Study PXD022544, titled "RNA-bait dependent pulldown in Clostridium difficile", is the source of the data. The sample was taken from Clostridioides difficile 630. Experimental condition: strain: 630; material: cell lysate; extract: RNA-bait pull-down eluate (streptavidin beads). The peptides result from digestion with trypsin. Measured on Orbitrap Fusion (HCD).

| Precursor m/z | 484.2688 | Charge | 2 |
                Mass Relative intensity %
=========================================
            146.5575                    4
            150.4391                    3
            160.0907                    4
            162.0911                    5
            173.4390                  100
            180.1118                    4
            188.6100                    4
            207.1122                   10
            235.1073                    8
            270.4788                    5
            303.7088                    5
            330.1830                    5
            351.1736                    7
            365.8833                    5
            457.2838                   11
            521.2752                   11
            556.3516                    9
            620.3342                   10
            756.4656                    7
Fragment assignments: 521.2752: y5 | 207.1122: a2 | 620.3342: y6 | 235.1073: b2 | 756.4656: y8-CH4SO | 351.1736: y3 | 330.1830: b3-H2O
Top hit: FSLVGLGM(ox)K 99%
Calculated monoisotopic mass: 966.5208 Da; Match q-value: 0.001; Organism: Clostridioides difficile; Precursor neutral mass: 966.523 Da; Order not shown by the fragments: F1-S2, G5-L6, G7-K9